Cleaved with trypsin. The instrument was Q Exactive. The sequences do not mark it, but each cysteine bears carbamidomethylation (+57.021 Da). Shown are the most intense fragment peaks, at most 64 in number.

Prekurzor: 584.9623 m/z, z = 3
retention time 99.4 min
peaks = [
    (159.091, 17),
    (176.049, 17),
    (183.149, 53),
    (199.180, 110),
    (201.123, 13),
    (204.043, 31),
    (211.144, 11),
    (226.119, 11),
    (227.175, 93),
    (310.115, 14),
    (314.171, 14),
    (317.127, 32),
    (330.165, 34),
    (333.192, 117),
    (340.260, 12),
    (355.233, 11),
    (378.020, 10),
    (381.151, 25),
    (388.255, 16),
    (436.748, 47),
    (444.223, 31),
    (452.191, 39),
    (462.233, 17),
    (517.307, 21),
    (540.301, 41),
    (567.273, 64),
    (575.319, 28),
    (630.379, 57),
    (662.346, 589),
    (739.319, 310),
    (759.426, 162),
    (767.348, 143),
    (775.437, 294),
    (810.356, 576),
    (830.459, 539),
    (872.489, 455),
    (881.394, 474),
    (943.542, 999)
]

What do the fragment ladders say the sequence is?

Precursor (3+) at m/z 584.9623: neutral mass 1751.865 Da.

Starting from water plus a proton (19.018), the y series reads from the C-terminus:
y2 333.192: +314.174 = possibly K + W (order not shown)
y3 462.233: +129.041 = E
y4 575.319: +113.086 = L/I
y5 662.346: +87.027 = S
y6 775.437: +113.091 = L/I
y7 872.489: +97.052 = P
From: last y ion; to: whole peptide (MH+); difference: 880.38 = a gap of unknown composition

b series | from N-terminus | start H+ (1.007):
b1 204.043: +203.036 = C(+57.02) with the terminal +43.01
b2 317.127: +113.084 = L/I
b4 567.273: +250.146 = possibly H + L/I (order not shown)
b6 739.319: +172.046 = possibly D + G (order not shown)
b7 810.356: +71.037 = A
b8 881.394: +71.038 = A

So far the sequence reads (+43.01)-CL{250.146}{172.046}AAPLSLE{314.174}, with masses in place of the unread parts. Leu and Ile weigh the same, so both are written L.

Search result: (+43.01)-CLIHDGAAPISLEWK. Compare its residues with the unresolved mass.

- IH: calculated 250.143, observed 250.146
- DG: calculated 172.048, observed 172.046
- WK: calculated 314.174, observed 314.174
Peptide mass: 1751.866 Da (calculated).

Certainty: 90%
Identified fragments:
662.346 y5
810.356 b7
881.394 b8
872.489 y7
739.319 b6
775.437 y6
333.192 y2
199.180 internal LI-CO
227.175 internal LI
567.273 b4
183.149 internal PI-CO
436.748 y7²⁺
540.301 internal PISLE
330.165 internal SLE
317.127 b2
444.223 y3-H2O
204.043 b1
575.319 y4
381.151 internal HDGA
462.233 y3
176.049 a1
159.091 imm. W
310.115 internal HDG
201.123 internal IS
211.144 internal PI